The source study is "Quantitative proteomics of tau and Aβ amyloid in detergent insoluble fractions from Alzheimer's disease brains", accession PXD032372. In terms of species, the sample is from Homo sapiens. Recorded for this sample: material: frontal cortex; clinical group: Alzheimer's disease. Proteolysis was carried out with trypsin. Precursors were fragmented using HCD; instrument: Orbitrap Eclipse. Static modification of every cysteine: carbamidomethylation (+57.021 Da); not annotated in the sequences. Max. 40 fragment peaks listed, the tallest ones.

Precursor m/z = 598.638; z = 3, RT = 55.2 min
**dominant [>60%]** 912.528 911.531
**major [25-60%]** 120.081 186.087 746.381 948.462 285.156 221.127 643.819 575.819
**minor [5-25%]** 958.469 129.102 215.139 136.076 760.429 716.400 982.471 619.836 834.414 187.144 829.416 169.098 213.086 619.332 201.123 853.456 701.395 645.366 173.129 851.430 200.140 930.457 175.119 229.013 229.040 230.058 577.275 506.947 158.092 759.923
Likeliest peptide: CDPAISPSLHAAAQISR
Probability: 0.90
Modified residues: only the fixed ones
Chemical formula: C75H124N24O25S
Monoisotopic mass: 1792.8890 Da
Share of listed intensity explained: 16%
Neutral mass: 1792.892 Da
Fragment ions: y1-NH3 = 158.092 | y1 = 175.119 | y15+++ = 506.947 | y11++ = 575.819 | y12++ = 619.332 | y12++ iso1 = 619.836 | y6 = 645.366 | y7 = 716.400 | y15++ = 759.923 | y8 = 853.456